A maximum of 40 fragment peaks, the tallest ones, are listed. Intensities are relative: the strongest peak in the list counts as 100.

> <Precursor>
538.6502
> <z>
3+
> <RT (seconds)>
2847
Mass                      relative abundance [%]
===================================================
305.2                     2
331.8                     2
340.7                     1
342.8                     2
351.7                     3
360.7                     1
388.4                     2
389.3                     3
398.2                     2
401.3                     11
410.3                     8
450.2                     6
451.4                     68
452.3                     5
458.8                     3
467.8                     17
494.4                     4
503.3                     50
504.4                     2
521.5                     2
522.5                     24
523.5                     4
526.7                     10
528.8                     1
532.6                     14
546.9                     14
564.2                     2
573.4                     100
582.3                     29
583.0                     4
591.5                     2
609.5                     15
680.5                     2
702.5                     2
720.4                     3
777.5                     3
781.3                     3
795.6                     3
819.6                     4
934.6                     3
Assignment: [TMTpro]-QVSTVDASAK[TMTpro], 0.99
Mods: a TMTpro tag on the N-terminus and a TMTpro tag on K10 | Precursor error: +0.4 ppm | Matched intensity: 86% | Bonds covered: 6 of 9 | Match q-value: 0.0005 | Protein: L,D-TPase catalytic domain-containing protein (DEJ46_11860, A0A5P2AQ49) | Protein positions: 264-273 | Species: Streptomyces venezuelae | Residues whose order the peaks leave open: Q1-T4
Annotated peaks:
451.4,y_1
522.5,y_2
609.5,y_3
680.5,y_4
795.6,y_5
720.4,b_4
819.6,b_5
410.3,b_5++
934.6,b_6
467.8,b_6++
503.3,b_7++
546.9,b_8++
582.3,b_9++
777.5,y_5-H2O
389.3,y_5-H2O++
702.5,b_4-H2O
401.3,b_5-H2O++
458.8,b_6-H2O++
494.4,b_7-H2O++
573.4,b_9-H2O++
452.3,y_1 M+1
523.5,y_2 M+1

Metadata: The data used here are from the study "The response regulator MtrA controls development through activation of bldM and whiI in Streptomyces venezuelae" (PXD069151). Material from Streptomyces venezuelae was analysed. Sample conditions: strain: NRRL B-65442; material: mycelium from agar colonies; time: 5 days; mixed channels: wild type and mtrA deletion, each on MYM agar and R2YE agar; genome: NZ_CP018074.1. Proteolysis: trypsin. Acquired on Orbitrap Eclipse with CID. Low-resolution MS/MS; allow 0.5 m/z on fragment masses.